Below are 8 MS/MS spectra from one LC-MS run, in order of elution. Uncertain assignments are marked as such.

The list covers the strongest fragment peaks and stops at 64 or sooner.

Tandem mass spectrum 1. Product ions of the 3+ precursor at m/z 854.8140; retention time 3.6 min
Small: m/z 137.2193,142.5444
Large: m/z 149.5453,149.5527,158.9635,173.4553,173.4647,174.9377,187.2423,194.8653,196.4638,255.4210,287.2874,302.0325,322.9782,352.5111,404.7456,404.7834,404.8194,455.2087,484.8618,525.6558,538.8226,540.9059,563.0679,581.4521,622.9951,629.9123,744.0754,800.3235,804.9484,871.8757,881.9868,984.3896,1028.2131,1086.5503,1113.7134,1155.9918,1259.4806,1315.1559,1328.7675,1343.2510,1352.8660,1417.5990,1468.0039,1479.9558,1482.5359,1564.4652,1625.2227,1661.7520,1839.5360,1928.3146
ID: not identified

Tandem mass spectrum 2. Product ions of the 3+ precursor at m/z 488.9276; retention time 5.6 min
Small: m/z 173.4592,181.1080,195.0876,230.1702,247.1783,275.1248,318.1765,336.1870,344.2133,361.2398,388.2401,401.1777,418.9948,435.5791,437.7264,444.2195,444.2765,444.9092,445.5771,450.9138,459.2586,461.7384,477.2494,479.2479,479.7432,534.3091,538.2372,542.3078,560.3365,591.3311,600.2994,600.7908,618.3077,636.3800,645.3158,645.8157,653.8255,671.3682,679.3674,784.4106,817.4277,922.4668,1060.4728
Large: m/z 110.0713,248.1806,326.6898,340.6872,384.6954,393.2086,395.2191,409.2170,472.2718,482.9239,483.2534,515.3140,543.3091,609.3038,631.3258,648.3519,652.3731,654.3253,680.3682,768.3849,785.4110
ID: unidentified

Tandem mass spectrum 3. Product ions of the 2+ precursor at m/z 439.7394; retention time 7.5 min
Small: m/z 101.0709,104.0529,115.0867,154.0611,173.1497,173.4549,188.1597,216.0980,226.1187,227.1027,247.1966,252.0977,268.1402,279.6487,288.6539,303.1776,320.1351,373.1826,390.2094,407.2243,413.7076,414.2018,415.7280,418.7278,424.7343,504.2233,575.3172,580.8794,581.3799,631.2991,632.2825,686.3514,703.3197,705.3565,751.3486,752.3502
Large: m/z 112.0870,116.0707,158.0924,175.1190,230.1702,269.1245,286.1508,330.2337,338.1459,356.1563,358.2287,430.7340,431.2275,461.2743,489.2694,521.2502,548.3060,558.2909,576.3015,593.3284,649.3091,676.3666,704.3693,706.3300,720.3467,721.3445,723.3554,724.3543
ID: [+229.1629]-AGMSGAR (outside chance, 35%)
Explained peaks: 104.0529 imm M, 112.0870 imm R-NH3, 158.0924 y1-NH3, 175.1190 y1, 216.0980 internal SGA, 230.1702 intact tag, 286.1508 y3-NH3, 303.1776 y3, 330.2337 a2, 358.2287 b2, 373.1826 y4-NH3, 390.2094 y4, 430.7340 precursor-H2O^2+, 431.2275 precursor-NH3^2+, 461.2743 a3, 489.2694 b3, 504.2233 y5-NH3, 521.2502 y5, 548.3060 a4, 558.2909 b4-H2O, 576.3015 b4, 686.3514 b6-H2O

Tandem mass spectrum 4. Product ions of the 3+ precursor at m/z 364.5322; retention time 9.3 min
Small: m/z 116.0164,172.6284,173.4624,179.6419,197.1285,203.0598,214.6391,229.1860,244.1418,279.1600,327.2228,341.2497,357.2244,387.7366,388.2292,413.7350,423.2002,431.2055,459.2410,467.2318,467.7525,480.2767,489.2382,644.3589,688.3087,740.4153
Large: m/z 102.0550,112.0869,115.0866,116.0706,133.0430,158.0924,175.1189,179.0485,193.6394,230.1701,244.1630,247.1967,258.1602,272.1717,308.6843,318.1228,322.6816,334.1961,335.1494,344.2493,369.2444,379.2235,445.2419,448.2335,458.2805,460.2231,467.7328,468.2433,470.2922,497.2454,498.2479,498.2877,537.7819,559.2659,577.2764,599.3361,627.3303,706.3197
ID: [+229.1629]-PTESLC[+57.0215]R (uncertain, 40%)
Explained peaks: 102.0550 imm E, 112.0869 imm R-NH3, 133.0430 imm C(cam), 158.0924 y1-NH3, 175.1189 y1, 230.1701 intact tag, 318.1228 y2-NH3, 327.2228 b1, 335.1494 y2, 431.2055 y3-NH3, 448.2335 y3

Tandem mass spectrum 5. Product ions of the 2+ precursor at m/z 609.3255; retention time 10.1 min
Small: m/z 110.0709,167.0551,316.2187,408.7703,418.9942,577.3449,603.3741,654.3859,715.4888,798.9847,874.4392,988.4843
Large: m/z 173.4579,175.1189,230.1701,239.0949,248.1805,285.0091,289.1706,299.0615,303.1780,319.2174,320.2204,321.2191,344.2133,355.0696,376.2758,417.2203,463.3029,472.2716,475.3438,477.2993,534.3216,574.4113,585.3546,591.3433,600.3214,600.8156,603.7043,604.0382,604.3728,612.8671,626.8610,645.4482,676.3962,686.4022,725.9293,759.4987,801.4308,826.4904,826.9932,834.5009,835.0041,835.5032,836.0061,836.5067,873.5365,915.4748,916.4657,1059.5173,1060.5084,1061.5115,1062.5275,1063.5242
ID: [+229.1629]-QQLSDNQR (uncertain, 55%)
Explained peaks: 175.1189 y1, 230.1701 intact tag, 303.1780 y2, 417.2203 y3, 600.3214 precursor-H2O^2+, 600.8156 precursor-NH3^2+, 686.4022 b4, 801.4308 b5, 915.4748 b6

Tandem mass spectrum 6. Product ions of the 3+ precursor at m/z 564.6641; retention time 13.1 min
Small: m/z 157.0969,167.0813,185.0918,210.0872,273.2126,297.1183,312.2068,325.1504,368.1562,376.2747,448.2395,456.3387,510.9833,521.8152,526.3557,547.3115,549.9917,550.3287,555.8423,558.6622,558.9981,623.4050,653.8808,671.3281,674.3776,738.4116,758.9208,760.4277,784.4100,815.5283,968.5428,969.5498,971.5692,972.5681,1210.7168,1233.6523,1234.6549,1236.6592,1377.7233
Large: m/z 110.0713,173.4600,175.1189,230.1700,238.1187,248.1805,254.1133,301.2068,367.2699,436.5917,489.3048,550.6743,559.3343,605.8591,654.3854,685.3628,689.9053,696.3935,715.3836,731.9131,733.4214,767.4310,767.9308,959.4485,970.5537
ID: [+229.1629]-APTTDEDK[+229.1629]K[+229.1629] (uncertain, 40%)
Explained peaks: 230.1700 intact tag, 273.2126 a1, 301.2068 b1, 367.2699 y2^2+, 376.2747 y1, 489.3048 y4^2+, 558.6622 precursor-H2O^3+, 558.9981 precursor-H2O^3+ iso1, 696.3935 y8^2+, 715.3836 b5, 959.4485 b7

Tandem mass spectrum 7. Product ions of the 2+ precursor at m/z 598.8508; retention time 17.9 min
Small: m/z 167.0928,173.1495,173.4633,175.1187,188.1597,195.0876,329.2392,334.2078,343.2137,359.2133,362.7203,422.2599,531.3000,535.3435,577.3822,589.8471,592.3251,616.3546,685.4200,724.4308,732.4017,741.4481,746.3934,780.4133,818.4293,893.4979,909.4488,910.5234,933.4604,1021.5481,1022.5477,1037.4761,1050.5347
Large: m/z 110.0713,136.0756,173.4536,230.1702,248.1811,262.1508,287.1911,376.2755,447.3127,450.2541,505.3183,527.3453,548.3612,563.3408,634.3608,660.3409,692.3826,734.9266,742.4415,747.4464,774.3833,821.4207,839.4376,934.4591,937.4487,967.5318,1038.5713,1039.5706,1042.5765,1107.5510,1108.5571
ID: unidentified

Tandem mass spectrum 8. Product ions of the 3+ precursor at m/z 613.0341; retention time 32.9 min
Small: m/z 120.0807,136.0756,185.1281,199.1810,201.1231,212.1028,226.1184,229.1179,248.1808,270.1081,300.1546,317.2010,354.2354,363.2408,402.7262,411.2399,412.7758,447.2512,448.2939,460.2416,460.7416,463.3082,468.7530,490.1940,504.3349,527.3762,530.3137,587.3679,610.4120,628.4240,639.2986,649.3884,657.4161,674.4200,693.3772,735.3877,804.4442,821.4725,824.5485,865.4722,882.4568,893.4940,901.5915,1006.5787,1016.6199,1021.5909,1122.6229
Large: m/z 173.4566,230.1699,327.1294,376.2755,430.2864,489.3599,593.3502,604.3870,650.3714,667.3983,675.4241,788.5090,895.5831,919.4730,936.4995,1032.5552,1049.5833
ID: no reliable match

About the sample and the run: Origin (species): Homo sapiens. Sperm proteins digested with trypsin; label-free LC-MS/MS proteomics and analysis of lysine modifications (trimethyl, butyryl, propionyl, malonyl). Conditions of this sample: material: sperm from semen; clinical group: normal. The peptides come from proteins digested with trypsin. Fragmentation was carried out by HCD, with Orbitrap Fusion as the instrument.